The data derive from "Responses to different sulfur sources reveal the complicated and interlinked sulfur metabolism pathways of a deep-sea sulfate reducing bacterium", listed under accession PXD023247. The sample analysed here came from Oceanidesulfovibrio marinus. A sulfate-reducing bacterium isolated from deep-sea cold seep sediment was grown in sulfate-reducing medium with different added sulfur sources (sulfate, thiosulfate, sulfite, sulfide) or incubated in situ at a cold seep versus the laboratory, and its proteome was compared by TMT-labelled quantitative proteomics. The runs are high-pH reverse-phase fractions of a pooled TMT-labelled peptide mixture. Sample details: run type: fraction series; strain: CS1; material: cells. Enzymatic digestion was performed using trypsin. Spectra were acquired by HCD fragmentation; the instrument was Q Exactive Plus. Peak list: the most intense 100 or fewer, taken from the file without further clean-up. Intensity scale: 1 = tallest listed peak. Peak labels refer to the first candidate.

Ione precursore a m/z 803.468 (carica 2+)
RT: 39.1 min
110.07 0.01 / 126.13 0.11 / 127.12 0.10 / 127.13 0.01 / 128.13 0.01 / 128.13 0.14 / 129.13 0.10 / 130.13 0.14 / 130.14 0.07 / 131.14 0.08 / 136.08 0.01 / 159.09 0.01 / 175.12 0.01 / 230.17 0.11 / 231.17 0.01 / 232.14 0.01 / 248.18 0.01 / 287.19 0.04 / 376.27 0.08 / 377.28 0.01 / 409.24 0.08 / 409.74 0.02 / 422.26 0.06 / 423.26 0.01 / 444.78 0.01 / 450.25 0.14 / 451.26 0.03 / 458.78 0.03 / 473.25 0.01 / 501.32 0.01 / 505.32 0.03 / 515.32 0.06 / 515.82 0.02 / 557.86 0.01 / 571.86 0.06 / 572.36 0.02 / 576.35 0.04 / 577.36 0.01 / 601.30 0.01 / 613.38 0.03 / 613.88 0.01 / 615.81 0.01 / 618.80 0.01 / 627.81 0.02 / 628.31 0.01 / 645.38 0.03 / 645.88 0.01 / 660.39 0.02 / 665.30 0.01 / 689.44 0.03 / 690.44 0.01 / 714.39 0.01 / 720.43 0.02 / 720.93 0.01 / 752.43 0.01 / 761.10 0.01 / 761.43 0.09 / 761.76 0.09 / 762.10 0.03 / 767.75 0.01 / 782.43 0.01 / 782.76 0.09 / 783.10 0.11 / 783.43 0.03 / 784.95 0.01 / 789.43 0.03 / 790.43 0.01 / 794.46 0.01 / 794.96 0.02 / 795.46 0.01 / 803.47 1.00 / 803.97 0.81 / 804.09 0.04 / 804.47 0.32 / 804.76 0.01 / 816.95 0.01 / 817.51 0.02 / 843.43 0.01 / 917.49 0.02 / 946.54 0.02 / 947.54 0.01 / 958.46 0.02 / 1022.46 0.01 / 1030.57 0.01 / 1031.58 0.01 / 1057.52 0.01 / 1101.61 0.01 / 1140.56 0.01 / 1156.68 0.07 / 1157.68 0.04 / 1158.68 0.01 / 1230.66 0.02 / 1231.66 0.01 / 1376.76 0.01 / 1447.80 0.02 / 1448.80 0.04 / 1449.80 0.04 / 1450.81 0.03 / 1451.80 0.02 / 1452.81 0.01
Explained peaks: y1 at 376.27; y2 at 505.32; y3 at 576.35; y4 at 689.44; y6 at 946.54; y8 at 1156.68; b1 at 287.19; b2 at 450.25; b4 at 660.39; b5 at 789.43; b6 at 917.49; b7 at 1030.57; b8 at 1101.61; b9 at 1230.66; a2 at 422.26; p-H2O(2+) at 794.46; p-NH3(2+) at 794.96; p(2+) at 803.47; imm(Y) at 136.08; cleaved tag at 230.17; reporter ion at 126.13; reporter ion at 127.12; reporter ion at 127.13; reporter ion at 128.13; reporter ion at 128.13; reporter ion at 129.13; reporter ion at 130.13; reporter ion at 130.14; reporter ion at 131.14; cleaved tag isotope at 231.17; y1 isotope at 377.28; a2 isotope at 423.26; b2 isotope at 451.26; y3 isotope at 577.36; y4 isotope at 690.44; b5 isotope at 790.43; p-NH3(2+) isotope at 795.46; p(2+) isotope at 803.97; p(2+) 2nd isotope at 804.47; y6 isotope at 947.54; y8 isotope at 1157.68; y8 2nd isotope at 1158.68; b9 isotope at 1231.66
Proposed peptide: (tmt)-GYPIEQLAEK(tmt)
Posterior probability: 0.99
Modifications: a TMT 6/10/11-plex tag on the N-terminus and a TMT 6/10/11-plex tag on K10
Monoisotopic mass: 1604.9180 Da
Backbone bonds with an ion: 8 of 9
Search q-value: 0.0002
Measured neutral mass: 1604.921 Da
Residues the ladder does not order: P3-I4